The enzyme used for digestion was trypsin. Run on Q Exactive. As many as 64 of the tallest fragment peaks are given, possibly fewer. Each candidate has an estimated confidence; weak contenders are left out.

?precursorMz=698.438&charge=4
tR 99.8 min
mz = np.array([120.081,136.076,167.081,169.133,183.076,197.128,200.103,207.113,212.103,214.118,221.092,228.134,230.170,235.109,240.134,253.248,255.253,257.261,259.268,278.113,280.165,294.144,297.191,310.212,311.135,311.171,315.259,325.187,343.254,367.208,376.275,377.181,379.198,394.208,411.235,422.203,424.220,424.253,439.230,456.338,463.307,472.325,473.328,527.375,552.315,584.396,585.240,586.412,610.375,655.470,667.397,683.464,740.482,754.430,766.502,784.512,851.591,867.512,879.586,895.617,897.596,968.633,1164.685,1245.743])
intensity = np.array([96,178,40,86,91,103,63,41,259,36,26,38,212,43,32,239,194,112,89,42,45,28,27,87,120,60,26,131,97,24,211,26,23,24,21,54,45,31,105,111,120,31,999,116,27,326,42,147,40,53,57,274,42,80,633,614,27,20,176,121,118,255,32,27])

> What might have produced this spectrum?
[+229.1629]-LLAGVTIAYGGVLPNINPVLLPK[+229.1629] (firm)

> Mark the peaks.
473.328 (y2) | 766.502 (b6-H2O) | 784.512 (b6) | 584.396 (b4) | 683.464 (b5) | 212.103 (internal PN) | 968.633 (b8) | 230.170 (cleaved tag) | 376.275 (y1) | 136.076 (Y immonium) | 879.586 (b7-H2O) | 586.412 (y3) | 325.187 (internal LPN) | 895.617 (y6) | 897.596 (b7) | 527.375 (b3) | 456.338 (b2) | 439.230 (internal PNIN) | 197.128 (internal PV) | 343.254 (b1) | 310.212 (internal VLP) | 169.133 (internal PV-CO) | 311.171 (internal NPV) | 655.470 (a5) | 235.109 (internal AY) | 278.113 (internal YGG) | 207.113 (internal AY-CO) | 228.134 (internal NI) | 214.118 (internal GGV) | 424.253 (internal VLPN) | 1245.743 (b11) | 315.259 (a1) | 221.092 (internal YG) | 377.181 (internal YGGV)

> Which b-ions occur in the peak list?
b1, b2, b3, b4, b5, b6, b7, b8 and b11.

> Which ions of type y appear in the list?
y1, y2, y3 and y6.

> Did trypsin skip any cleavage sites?
No missed cleavages.